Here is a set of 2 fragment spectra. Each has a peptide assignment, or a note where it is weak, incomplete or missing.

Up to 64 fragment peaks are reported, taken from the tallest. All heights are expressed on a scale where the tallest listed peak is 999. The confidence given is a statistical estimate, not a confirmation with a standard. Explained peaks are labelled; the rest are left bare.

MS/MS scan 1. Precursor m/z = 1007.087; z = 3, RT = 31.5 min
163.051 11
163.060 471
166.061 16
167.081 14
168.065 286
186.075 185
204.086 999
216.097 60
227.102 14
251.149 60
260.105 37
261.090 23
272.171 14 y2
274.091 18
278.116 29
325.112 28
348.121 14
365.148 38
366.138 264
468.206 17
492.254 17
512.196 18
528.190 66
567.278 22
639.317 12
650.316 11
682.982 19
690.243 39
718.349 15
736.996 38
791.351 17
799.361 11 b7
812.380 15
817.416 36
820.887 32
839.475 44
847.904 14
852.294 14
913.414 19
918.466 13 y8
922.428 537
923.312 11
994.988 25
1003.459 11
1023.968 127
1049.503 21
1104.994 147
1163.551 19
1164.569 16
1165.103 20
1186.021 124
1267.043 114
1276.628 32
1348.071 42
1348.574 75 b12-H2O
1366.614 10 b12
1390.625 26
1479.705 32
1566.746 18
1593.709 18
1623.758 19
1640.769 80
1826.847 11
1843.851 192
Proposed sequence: (-17.03)-QSVVEC(+57.02)IEVHDSEDEC(+57.02)SDETYGVPPR
Chance of being right: 60%
Also possible: C(+57.02)C(+57.02)C(+57.02)GSPTRAC(+57.02)TSSSGC(+57.02)PESAM(+15.99)APSRLR [5%]; anything else [35%]

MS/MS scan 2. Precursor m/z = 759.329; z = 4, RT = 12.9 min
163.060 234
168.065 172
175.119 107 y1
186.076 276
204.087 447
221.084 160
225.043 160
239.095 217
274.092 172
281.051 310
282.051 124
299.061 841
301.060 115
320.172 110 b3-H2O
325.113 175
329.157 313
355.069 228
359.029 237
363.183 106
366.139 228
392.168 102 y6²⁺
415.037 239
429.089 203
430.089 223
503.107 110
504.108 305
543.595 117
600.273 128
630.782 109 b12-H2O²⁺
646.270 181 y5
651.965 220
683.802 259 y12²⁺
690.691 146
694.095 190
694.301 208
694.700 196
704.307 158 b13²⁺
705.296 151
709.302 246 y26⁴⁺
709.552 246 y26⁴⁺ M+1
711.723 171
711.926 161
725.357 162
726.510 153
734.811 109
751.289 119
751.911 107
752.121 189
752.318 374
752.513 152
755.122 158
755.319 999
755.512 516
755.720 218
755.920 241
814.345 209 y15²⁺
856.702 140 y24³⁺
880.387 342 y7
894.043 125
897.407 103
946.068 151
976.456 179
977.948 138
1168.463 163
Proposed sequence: VTHETSAHEGQTESSSPSSSQPHSSHC(+57.02)R
Chance of being right: 90%
Also possible: nothing close
Mods: carbamidomethylation on C27

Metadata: Protein digestion was performed with trypsin. The data were collected using HCD fragmentation.